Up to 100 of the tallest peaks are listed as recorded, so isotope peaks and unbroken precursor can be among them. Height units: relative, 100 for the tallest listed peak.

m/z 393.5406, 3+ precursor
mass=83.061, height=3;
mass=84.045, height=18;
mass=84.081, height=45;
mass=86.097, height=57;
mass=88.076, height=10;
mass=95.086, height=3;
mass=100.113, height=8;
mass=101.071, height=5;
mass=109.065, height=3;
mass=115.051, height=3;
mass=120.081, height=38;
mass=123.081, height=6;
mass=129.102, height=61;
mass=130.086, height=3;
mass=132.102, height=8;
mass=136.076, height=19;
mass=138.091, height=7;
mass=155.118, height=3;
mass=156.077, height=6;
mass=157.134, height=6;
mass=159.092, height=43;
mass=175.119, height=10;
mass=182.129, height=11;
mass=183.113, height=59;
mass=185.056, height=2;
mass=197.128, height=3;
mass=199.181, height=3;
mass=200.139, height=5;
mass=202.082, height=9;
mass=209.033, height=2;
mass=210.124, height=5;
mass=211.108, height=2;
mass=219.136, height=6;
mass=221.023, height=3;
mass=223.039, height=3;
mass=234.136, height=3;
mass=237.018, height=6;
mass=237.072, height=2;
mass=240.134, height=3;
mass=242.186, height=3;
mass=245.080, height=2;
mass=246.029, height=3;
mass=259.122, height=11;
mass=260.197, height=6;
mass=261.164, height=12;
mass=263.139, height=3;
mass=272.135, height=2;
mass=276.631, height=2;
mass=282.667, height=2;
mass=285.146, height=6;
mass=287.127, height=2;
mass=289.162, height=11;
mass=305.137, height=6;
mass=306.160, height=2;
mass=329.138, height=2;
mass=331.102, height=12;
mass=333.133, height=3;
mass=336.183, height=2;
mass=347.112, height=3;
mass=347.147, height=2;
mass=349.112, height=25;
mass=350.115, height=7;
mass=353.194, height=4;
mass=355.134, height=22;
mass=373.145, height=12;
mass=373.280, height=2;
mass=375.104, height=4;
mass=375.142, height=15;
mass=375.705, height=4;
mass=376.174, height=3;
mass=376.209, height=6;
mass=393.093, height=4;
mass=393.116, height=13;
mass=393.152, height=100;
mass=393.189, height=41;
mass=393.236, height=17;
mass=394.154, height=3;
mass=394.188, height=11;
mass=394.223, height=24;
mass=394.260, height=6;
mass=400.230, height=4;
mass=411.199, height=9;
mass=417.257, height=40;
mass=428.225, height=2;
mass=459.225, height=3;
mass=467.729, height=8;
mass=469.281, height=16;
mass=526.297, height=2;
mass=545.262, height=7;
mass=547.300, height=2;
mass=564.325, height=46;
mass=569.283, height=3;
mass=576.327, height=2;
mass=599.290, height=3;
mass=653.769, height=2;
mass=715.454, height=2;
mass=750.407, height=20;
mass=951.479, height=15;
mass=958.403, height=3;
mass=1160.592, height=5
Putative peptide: QVSNWFKNR
Chance of being right: 99%
Bonds covered: 6 of 8; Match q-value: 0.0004; Measured neutral mass: 1177.600 Da; Order not shown by the fragments: Q1-V2, S3-N4
Ion assignments: 84.045 immonium Q-NH3, 84.081 immonium K-NH3, 101.071 a1, 120.081 immonium F, 159.092 immonium W, 175.119 y1, 200.139 a2, 210.124 b2-H2O, 211.108 b2-NH3, 272.135 y2-NH3, 282.667 y4++, 289.162 y2, 375.705 y5++, 400.230 y3-NH3, 411.199 b4-H2O, 417.257 y3, 467.729 y7-NH3++, 547.300 y4-NH3, 564.325 y4, 750.407 y5, 951.479 y7

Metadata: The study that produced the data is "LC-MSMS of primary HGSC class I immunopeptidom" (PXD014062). The sample analysed here came from Homo sapiens. Tumor homogenized in CHAPS lysis buffer; MHC class I peptides immunoprecipitated with W6/32 antibody beads, dried; nano-LC C18 56-min gradient on Q Exactive HF, data-dependent top-20 MS/MS. The peptides were not produced by a protease digestion step. These spectra were measured on Q Exactive HF.